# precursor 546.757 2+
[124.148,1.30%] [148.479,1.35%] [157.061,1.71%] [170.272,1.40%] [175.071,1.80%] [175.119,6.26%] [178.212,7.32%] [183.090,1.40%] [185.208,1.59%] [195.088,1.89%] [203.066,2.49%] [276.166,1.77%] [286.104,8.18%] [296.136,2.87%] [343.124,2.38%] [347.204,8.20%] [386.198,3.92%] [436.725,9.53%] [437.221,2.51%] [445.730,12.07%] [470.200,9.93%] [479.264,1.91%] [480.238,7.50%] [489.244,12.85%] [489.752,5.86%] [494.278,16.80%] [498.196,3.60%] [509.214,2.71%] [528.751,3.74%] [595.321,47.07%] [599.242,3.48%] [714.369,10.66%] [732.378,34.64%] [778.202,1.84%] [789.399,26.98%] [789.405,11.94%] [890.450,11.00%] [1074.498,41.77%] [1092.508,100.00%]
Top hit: DSTGHTFATR
Certainty: 0.99
Not ruled out: none in contention
Molecular formula: C45H69N15O17 | Calculated mass: 1091.4996 Da | Cleavages seen: 9 of 9 | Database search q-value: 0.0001 | Neutral mass: 1091.499 Da | Order taken from the database: none
Matched peaks: a2+ = 175.07; y1+ = 175.12; int. GH = 195.09; b2+ = 203.07; y2+ = 276.17; b3-H2O+ = 286.10; int. TGH = 296.14; b4-H2O+ = 343.12; y3+ = 347.20; y7-H2O++ = 386.20; y8-H2O++ = 436.73; y8++ = 445.73; a5+ = 470.20; y9-H2O++ = 480.24; y9++ = 489.24; y4+ = 494.28; b5+ = 498.20; y5+ = 595.32; b6+ = 599.24; y6-H2O+ = 714.37; y6+ = 732.38; y7+ = 789.40; y8+ = 890.45; p+ = 1092.51

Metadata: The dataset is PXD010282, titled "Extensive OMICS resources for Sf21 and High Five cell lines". The study covers Spodoptera frugiperda and Trichoplusia ni. Sample conditions: strain: High Five; material: cells; extract: tryptic peptides, high pH reversed-phase prefractionated; method: MaxQuant Andromeda peak list, HCD FTMS. Protein digestion was performed with trypsin. Processing: isotope clusters collapsed and converted to charge 1; other peaks left as measured.